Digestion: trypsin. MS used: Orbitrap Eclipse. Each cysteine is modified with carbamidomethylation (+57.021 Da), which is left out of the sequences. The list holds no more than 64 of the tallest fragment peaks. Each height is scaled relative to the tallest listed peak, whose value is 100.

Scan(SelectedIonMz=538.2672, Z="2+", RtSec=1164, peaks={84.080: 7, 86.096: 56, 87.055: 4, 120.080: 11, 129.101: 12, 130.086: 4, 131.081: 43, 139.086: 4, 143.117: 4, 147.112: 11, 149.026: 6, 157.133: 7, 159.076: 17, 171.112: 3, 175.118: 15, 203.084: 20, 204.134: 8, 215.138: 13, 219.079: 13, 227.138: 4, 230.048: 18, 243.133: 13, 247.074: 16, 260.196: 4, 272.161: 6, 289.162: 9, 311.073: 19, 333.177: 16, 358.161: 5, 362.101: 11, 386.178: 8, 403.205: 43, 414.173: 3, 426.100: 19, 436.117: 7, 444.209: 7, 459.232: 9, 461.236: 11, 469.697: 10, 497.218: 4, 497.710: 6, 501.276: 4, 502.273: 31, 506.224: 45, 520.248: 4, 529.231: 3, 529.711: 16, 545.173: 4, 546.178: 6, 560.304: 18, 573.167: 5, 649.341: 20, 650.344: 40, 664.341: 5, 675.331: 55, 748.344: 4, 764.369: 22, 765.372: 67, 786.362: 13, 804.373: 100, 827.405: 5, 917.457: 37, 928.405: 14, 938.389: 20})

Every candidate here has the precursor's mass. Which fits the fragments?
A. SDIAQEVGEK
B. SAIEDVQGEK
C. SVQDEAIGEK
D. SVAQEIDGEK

B, sequence SAIEDVQGEK.

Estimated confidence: almost certain, 99%
Explained peaks:
immonium K-NH3	84.080
immonium L/I	86.096
y1-H2O	129.101
y1-NH3	130.086
a2	131.081
y1	147.112
b2	159.076
b3	272.161
y3	333.177
internal-IED	358.161
y4-NH3	444.209
y8++	459.232
y4	461.236
y5	560.304
y6	675.331
y7-H2O	786.362
y7	804.373
y8	917.457